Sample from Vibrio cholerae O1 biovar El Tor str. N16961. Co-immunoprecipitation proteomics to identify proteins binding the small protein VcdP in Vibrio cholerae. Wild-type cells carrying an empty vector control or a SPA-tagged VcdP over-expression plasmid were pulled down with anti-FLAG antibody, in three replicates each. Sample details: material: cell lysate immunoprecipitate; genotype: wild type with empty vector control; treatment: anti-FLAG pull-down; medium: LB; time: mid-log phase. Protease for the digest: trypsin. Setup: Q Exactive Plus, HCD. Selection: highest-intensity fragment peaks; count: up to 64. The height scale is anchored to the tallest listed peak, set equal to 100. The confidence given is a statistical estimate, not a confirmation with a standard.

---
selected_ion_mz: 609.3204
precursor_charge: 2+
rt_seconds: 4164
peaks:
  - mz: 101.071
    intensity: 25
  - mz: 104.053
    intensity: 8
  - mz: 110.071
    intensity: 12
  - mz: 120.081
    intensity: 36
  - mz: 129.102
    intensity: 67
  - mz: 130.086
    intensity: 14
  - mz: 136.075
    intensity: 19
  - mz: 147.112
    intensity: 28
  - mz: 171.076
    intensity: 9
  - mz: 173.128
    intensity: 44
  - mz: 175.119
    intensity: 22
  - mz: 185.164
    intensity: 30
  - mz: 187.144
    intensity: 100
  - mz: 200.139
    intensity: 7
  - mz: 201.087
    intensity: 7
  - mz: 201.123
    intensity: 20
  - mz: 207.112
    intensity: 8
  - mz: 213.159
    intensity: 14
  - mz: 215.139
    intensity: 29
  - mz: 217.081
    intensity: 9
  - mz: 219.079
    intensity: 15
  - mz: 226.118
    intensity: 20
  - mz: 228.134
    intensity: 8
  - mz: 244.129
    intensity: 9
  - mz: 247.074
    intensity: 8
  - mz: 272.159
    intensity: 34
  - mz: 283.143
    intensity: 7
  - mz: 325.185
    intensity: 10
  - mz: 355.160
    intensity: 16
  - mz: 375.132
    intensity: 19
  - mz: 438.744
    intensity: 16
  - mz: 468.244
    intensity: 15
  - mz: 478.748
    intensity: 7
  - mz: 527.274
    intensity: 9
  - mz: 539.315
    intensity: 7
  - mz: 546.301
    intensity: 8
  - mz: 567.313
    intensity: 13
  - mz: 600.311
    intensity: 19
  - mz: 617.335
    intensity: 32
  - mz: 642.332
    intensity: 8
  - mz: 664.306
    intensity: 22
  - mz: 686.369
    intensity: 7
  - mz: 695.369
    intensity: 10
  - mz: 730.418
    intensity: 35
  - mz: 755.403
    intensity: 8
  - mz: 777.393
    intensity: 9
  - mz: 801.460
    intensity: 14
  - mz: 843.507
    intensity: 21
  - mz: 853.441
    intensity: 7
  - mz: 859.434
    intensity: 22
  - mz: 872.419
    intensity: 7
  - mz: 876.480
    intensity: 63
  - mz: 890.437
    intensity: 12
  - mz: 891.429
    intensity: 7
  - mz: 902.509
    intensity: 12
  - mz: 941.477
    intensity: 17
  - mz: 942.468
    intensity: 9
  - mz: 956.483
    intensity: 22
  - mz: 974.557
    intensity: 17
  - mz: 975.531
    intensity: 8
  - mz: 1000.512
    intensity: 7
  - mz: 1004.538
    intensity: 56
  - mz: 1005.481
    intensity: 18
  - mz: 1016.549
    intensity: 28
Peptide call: DMQLLAQSGVR - secure
Molecular formula: C50H88N16O17S
Calculated monoisotopic mass: 1216.6234 Da
Share of listed intensity explained: 17%
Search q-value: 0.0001
From protein: D-amino acid dehydrogenase (dadA, Q9KTV1)
Organism: Vibrio cholerae
Order taken from the database: D1-M2, Q7-V10
Fragment assignments: Imm-Q (101.071), Imm-M (104.053), y1 (175.119), a2 (219.079), b2 (247.074), b3 (375.132), y5 (546.301), p-H2O(2+) (600.311), y6 (617.335), y7 (730.418), y8 (843.507)